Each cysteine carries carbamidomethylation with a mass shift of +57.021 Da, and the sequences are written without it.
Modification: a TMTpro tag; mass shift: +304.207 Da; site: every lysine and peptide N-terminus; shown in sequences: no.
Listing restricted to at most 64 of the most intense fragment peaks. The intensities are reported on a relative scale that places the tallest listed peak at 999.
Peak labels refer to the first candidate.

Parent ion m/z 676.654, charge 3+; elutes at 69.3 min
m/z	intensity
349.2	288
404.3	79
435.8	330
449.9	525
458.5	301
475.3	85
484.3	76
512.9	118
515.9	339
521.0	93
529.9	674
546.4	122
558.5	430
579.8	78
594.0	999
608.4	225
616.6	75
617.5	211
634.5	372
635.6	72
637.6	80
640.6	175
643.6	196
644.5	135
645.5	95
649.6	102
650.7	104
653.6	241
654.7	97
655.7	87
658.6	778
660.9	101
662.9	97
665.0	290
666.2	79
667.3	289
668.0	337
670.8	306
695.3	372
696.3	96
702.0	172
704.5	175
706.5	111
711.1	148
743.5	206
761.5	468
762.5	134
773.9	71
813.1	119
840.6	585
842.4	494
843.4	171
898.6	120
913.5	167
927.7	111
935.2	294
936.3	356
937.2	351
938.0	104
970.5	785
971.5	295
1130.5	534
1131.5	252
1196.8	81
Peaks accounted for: [(349.2, "y3 +SSR"), (608.4, "y6 +GSD"), (695.3, "y7 +S"), (842.4, "y8 +F"), (913.5, "y9 +A"), (970.5, "y10 +G"), (1130.5, "y11 +C"), (634.5, "y12++ +H"), (662.9, "y13++ +G"), (706.5, "y14++ +S"), (813.1, "y17++ +AAA"), (404.3, "b1 +V"), (475.3, "b2 +A"), (546.4, "b3 +A"), (617.5, "b4 +A"), (704.5, "b5 +S"), (761.5, "b6 +G"), (898.6, "b7 +H"), (449.9, "b7++"), (529.9, "b8++ +C"), (558.5, "b9++ +G"), (594.0, "b10++ +A"), (667.3, "b11++ +F"), (711.1, "b12++ +S"), (840.6, "b15++ +GSD"), (927.7, "b17++ +SS"), (743.5, "b6-H2O"), (658.6, "b11-H2O++"), (702.0, "b12-H2O++"), (773.9, "b14-H2O++"), (670.8, "precursor-H2O+++"), (696.3, "y7 13C"), (762.5, "b6 13C"), (843.4, "y8 13C"), (971.5, "y10 13C"), (1131.5, "y11 13C")]
Match: VAAASGHCGAFSGSDSSR
Assignment confidence: high, 99%
Backbone bonds with an ion: 14 of 17; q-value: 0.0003; Source protein: Constitutive coactivator of PPAR-gamma-like protein 1 (FAM120A, Q9NZB2); Residues: 912-929; Protein's organism: Homo sapiens; Neutral mass: 2026.940 Da

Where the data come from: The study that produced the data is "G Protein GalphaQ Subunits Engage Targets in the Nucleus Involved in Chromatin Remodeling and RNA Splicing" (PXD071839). The sample material stems from Homo sapiens. Sample conditions: strain: HEK293A; material: cells; extract: streptavidin pulldown of biotinylated proteins; multiplexed conditions: Galphaq(Q209L)-TurboID, Galphaq(wild type)-TurboID, TurboID-CaaX control. Cleaved with trypsin. MS instrument: Orbitrap Fusion | fragmentation: CID. Fragment tolerance: 0.5 m/z.